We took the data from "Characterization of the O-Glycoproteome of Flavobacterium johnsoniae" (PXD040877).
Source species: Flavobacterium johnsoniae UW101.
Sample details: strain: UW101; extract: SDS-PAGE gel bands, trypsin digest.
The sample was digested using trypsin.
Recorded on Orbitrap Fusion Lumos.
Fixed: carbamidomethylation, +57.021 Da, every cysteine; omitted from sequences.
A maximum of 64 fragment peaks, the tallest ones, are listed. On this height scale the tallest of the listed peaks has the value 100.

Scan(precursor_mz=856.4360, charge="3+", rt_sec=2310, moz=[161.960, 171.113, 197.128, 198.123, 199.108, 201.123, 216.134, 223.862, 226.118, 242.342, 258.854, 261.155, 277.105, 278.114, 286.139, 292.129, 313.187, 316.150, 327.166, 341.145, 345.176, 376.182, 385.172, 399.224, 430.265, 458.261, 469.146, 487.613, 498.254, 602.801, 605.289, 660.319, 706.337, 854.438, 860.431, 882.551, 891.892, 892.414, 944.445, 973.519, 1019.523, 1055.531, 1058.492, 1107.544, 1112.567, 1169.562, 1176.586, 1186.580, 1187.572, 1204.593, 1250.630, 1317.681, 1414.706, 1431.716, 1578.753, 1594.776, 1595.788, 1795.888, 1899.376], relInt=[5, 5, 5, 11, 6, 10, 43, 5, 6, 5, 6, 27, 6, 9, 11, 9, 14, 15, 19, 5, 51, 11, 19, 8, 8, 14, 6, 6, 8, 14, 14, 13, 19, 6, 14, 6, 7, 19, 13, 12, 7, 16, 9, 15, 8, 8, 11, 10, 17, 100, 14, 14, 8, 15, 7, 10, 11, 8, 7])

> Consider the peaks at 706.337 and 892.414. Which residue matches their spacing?
It works out to 186.077, which fits tryptophan (W) (residue mass 186.079).

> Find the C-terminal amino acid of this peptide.
The residue is lysine (K).

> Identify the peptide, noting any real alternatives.
SKEISDLSIYNLPSKWTTQDNK
Confidence: very high, 99%
Other candidates: none in contention

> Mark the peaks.
b2-H2O 198.123
b2-NH3 199.108
internal-IS 201.123
b2 216.134
y2 261.155
internal-YN 278.114
internal-PSK 313.187
internal-ISD 316.150
b3-H2O 327.166
b3 345.176
y3 376.182
a4 430.265
b4 458.261
y10++ 602.801
y5 605.289
b6 660.319
y6 706.337
y14++ 854.438
b8 860.431
y7 892.414
b9 973.519
y18++ 1055.531
y9 1107.544
y20++ 1176.586
y10-H2O 1186.580
y10-NH3 1187.572
y10 1204.593
b11 1250.630
y11 1317.681
y12-NH3 1414.706
y12 1431.716
y13 1594.776
y13 isotope 1595.788

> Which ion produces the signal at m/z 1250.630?
m/z 1250.630 = b11; the first 11 residues (SKEISDLSIYN), charge 1+.

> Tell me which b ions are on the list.
b2, b3, b4, b6, b8, b9 and b11.